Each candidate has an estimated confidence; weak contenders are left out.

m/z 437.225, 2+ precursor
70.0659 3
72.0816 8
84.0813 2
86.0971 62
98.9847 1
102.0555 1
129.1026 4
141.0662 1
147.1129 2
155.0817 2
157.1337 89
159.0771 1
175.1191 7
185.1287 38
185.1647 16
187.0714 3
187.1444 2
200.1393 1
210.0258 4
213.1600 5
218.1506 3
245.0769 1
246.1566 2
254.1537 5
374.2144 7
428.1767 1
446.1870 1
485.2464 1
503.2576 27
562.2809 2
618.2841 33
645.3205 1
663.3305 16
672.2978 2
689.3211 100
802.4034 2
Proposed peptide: ALADEQAR
Confidence: 99%
Mods: none; Chemical formula: C35H60N12O14; Share of listed intensity explained: 83%; Taxon: Flavobacterium johnsoniae; Observed mass: 872.435 Da
What each peak is:
86.0971: imm(L/I)
102.0555: imm(E)
157.1337: a2
159.0771: AD-CO internal
175.1191: y1
185.1287: b2
187.0714: AD internal
245.0769: DE internal
246.1566: y2
374.2144: y3
485.2464: y4-H2O
503.2576: y4
618.2841: y5
672.2978: y6-NH3
689.3211: y6
802.4034: y7

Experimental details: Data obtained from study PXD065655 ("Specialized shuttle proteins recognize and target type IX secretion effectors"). The sample material stems from Flavobacterium johnsoniae. Experimental condition: strain: CJ1827 (streptomycin-resistant derivative of ATCC 17061); material: cell lysate; medium: Casitone Yeast Extract (CYE); extract: anti-GFP co-immunoprecipitation after DSSO cross-linking. Enzyme: trypsin. Run on Q Exactive Plus. Fragment m/z values are singly charged equivalents where a charge could be assigned, and as recorded otherwise.